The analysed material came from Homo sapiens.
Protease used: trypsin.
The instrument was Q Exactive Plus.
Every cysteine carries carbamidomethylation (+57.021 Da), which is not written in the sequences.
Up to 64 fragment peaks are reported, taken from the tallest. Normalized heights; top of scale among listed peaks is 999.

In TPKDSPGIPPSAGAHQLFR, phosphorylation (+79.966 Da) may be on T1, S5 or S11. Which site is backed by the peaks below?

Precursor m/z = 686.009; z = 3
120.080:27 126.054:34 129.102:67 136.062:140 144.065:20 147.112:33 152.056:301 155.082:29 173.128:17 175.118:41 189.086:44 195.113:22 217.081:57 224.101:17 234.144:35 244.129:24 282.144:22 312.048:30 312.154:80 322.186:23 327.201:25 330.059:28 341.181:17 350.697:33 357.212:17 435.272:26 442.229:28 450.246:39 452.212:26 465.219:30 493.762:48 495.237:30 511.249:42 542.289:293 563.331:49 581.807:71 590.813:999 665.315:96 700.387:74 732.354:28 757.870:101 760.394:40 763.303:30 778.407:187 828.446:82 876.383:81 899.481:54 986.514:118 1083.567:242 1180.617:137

Supporting ion data: b3 at 327.201 and b4 at 442.229. Fit: S5, not T1. Take y10^2 at 542.289, y11^2 at 590.813 and y10 at 1083.567: this evidence fits S5 and not S11. It sits on S5: TPKDS[+79.9663]PGIPPSAGAHQLFR.

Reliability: highly likely
Assignments:
- 120.080: immonium F
- 155.082: internal-PG
- 175.118: y1
- 195.113: internal-PP
- 244.129: internal-KD
- 282.144: internal-PPS
- 322.186: y2
- 327.201: b3
- 341.181: internal-PKD
- 350.697: y5^2
- 435.272: y3
- 442.229: b4
- 450.246: y8^2
- 493.762: y9^2
- 511.249: b5-H3PO4
- 542.289: y10^2
- 563.331: y4
- 581.807: y11-H2O^2
- 590.813: y11^2
- 700.387: y5
- 763.303: b7
- 778.407: b8-H3PO4
- 828.446: y7
- 876.383: b8
- 899.481: y8
- 986.514: y9
- 1083.567: y10
- 1180.617: y11